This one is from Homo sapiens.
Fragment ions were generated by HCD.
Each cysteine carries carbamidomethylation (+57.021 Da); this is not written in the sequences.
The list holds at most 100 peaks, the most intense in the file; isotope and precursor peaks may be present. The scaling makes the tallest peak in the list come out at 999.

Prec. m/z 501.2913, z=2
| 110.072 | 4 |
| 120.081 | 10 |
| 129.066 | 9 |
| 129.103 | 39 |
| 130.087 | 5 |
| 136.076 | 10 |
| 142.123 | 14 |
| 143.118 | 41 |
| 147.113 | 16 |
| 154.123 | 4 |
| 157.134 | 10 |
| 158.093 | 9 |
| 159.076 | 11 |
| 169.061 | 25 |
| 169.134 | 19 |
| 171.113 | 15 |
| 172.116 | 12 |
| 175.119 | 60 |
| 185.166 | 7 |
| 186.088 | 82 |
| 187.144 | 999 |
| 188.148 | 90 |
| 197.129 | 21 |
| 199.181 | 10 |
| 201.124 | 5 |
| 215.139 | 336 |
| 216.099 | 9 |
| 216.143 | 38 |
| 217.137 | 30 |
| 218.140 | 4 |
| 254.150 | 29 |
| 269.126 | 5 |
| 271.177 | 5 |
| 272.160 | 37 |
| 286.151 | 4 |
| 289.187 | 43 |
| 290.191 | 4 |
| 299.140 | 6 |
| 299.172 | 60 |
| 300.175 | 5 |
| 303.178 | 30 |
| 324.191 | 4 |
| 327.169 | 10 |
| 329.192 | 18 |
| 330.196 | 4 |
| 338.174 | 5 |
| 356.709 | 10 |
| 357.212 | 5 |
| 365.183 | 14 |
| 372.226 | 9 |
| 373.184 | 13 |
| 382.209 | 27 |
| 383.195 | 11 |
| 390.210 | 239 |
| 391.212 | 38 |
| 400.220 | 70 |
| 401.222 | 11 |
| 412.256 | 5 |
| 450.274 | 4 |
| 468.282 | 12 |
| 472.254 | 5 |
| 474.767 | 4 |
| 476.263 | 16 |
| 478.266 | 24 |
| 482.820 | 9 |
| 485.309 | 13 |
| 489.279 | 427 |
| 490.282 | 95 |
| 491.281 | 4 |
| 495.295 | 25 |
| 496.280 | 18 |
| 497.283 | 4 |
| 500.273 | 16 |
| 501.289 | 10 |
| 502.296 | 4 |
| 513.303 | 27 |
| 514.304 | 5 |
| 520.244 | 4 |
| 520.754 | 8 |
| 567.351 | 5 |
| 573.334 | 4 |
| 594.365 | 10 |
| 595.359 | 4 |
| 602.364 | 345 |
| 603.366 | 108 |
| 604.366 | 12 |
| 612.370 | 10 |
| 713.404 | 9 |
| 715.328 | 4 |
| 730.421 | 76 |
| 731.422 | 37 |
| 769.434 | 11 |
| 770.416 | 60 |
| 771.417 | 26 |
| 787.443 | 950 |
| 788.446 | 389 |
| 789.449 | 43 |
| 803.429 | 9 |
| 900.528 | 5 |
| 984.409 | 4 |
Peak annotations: 175.12 [y1 +R], 303.18 [y2 +Q], 390.21 [y3 +S], 489.28 [y4 +V], 602.36 [y5 +I], 730.42 [y6 +Q], 787.44 [y7 +G], 900.53 [y8 +L], 215.14 [b2 +TL], 272.16 [b3 +G], 400.22 [b4 +Q], 513.30 [b5 +I], 612.37 [b6 +V], 158.09 [y1-NH3], 286.15 [y2-NH3], 373.18 [y3-NH3], 472.25 [y4-NH3], 356.71 [y6-H2O++], 769.43 [y7-H2O], 770.42 [y7-NH3], 197.13 [b2-H2O], 254.15 [b3-H2O], 382.21 [b4-H2O], 383.20 [b4-NH3], 495.30 [b5-H2O], 496.28 [b5-NH3], 594.37 [b6-H2O], 187.14 [a2], 372.23 [a4], 485.31 [a5], 501.29 [prec++], 143.12 [int(LG-CO)], 171.11 [int(LG)], 186.09 [int(GQ)], 216.10 [int(SQ)], 299.17 [int(LGQ)], 412.26 [int(LGQI)], 188.15 [a2 M+1], 216.14 [b2 M+1], 300.18 [int(LGQ) M+1], 357.21 [y6-H2O++ M+1], 391.21 [y3 M+1], 401.22 [b4 M+1], 490.28 [y4 M+1], 491.28 [y4 M+2], 497.28 [b5-NH3 M+1], 514.30 [b5 M+1], 603.37 [y5 M+1], 604.37 [y5 M+2], 731.42 [y6 M+1], 771.42 [y7-NH3 M+1], 788.45 [y7 M+1], 789.45 [y7 M+2]
First choice: TLGQIVSQR
Match confidence: firm, 99%
Elemental formula: C42H76N14O14 | Intensity explained: 91% | Source protein: Copine-4 (CPNE4, Q96A23) | Location: 117-125 | Taxon: Homo sapiens | Neutral mass: 1000.568 Da